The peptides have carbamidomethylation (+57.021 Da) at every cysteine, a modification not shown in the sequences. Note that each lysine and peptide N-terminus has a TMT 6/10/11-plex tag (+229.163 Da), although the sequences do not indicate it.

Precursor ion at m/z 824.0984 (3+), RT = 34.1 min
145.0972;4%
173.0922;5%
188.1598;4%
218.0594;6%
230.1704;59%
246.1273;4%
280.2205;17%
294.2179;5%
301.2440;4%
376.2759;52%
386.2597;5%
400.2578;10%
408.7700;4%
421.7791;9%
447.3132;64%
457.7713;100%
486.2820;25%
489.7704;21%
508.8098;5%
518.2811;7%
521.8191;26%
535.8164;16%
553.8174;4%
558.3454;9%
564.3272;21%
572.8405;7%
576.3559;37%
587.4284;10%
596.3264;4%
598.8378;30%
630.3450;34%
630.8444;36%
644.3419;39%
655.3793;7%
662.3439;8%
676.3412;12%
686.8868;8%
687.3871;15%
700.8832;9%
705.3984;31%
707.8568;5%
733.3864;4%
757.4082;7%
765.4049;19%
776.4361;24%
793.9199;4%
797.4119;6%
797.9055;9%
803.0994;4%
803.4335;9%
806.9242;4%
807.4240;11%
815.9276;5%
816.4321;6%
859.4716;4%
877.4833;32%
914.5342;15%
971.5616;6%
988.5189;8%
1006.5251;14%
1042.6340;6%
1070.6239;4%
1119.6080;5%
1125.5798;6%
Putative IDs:
1. KM[+15.9949]EDGVGCLETAEEAK: secure
Modifications: oxidation on M2
Elemental formula: C95[13C]12H179N22[15N]3O36S2
Matched intensity: 45%
Source protein: Myosin-9 (Myh9, Q8VDD5)
Residues: 1372-1387
Organism: Mus musculus
Observed mass: 2469.273 Da
Interpreted peaks:
y1	376.2759
y2	447.3132
y3	576.3559
y4	705.3984
y5	776.4361
y6	877.4833
y7	1006.5251
y8	1119.6080
b1	587.4284
b1 2+	294.2179
b4 2+	489.7704
b5 2+	518.2811
b7 2+	596.3264
b8 2+	676.3412
b10 2+	797.4119
y3-H2O	558.3454
y4-H2O	687.3871
y6-H2O	859.4716
y7-H2O	988.5189
b4-CH4SO	914.5342
b5-CH4SO	971.5616
b6-CH4SO	1070.6239
tag ion	230.1704

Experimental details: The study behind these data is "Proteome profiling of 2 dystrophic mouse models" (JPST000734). Organism(s): Mus musculus. Experimental condition: strain: C57BL/6 background; material: tibialis anterior muscle; health: mixed: healthy and Duchenne muscular dystrophy models; time: 80 weeks of age; multiplexed genotypes: wild type, mdx, mdx52 (3 mice each); fraction: IEF fraction 35. Peptides were produced with trypsin as the protease. Fragmentation was carried out by HCD, with Q Exactive as the instrument.